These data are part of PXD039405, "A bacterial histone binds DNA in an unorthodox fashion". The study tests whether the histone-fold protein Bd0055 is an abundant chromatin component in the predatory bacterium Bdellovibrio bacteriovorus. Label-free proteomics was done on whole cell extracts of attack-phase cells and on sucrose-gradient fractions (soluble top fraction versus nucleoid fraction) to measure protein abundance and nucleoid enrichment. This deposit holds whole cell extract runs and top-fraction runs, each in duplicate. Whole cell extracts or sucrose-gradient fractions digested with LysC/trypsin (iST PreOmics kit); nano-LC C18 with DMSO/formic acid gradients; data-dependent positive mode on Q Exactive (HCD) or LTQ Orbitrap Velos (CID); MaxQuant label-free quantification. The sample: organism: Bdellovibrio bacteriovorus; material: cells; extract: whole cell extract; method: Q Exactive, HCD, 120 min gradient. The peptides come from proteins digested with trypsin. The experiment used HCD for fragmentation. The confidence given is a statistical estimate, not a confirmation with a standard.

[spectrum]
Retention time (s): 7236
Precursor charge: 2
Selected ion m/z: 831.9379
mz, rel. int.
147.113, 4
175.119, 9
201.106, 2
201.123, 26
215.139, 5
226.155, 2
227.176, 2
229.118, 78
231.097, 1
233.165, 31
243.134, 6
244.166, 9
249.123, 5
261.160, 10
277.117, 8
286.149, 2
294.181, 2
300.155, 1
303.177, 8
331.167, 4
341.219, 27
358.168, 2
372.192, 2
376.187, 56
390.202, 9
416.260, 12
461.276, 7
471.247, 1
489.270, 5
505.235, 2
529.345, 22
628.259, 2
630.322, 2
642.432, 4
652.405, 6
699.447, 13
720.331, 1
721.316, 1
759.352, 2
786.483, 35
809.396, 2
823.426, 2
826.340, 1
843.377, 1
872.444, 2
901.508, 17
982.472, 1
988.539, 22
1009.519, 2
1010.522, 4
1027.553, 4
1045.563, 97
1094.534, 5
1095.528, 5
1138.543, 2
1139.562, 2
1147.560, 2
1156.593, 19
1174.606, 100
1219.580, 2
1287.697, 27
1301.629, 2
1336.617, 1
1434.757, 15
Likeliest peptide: VEFIEGSDSGILLQR
Confidence: very strong, 99%
Chemical formula: C73H119N19O25
Calculated mass: 1661.8625 Da
Intensity explained: 87%
Cleavages seen: 13 of 14
Neutral mass: 1661.861 Da
Residues the ladder does not order: V1-E2
Explained peaks: 1174.606 is y11, 1045.563 is y10, 229.118 is b2, 376.187 is b3, 786.483 is y7, 233.165 is internal FI-CO, 1287.697 is y12, 201.123 is a2, 988.539 is y9, 529.345 is y4, 1156.593 is y11-H2O, 901.508 is y8, 1434.757 is y13, 699.447 is y6, 416.260 is y3, 261.160 is internal FI, 390.202 is internal EFI, 175.119 is y1, 303.177 is y2, 277.117 is internal EF, 461.276 is a4, 243.134 is internal IE, 215.139 is internal IE-CO, 249.123 is internal EF-CO, 489.270 is b4, 1027.553 is y10-H2O, 642.432 is y5, 823.426 is precursor-NH3^2, 372.192 is internal EFI-H2O, 227.176 is internal IL, 286.149 is y2-NH3, 300.155 is internal IEG